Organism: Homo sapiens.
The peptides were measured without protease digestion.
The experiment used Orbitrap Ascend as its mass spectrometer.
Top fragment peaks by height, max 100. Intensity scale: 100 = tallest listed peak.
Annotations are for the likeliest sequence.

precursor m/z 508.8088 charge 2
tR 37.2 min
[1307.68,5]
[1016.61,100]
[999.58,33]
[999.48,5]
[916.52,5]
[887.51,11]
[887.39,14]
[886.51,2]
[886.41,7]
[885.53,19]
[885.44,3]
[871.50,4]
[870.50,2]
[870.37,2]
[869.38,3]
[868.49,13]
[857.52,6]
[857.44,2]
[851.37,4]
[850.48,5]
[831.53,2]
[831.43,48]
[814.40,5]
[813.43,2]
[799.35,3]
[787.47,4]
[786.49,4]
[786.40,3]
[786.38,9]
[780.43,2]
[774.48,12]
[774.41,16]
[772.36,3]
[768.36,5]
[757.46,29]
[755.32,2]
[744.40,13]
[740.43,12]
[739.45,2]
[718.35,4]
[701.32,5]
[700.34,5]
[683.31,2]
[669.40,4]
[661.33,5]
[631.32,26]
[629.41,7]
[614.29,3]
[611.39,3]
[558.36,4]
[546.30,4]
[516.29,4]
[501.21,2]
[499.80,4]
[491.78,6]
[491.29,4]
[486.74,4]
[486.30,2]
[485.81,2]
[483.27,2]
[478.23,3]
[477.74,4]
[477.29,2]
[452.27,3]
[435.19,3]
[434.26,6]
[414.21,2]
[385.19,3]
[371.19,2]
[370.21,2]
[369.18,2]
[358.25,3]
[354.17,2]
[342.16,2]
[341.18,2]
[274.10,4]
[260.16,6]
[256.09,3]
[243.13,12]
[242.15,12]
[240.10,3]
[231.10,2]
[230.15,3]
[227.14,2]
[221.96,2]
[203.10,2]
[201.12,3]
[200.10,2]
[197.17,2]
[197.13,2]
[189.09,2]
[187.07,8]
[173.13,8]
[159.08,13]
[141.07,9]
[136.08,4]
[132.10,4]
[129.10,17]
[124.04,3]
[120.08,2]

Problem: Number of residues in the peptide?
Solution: It has 9 residues.

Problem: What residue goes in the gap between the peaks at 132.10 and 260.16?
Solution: Subtraction gives 128.06, which matches the residue mass of glutamine (Q) (128.06).

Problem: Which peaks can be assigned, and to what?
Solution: 132.10: y1, 260.16: y2, 787.47: y7, 230.15: b2, 358.25: b3, 558.36: b5, 757.46: b7, 242.15: y2-H2O, 243.13: y2-NH3, 370.21: y3-H2O, 371.19: y3-NH3, 870.50: y8-H2O, 871.50: y8-NH3, 611.39: b6-H2O, 739.45: b7-H2O, 740.43: b7-NH3, 868.49: b8-NH3, 434.26: b8-H2O++, 499.80: precursor-H2O++, 1016.61: precursor

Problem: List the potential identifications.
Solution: {"KTKSLAQQL": "99%"}
Probably co-isolated: GESIDRNNL, 2+, precursor 509.25. Ions: 187.07: b2, 274.10: b3, 516.29: y4, 631.32: y5, 744.40: y6, 772.36: b7, 831.43: y7, 886.41: b8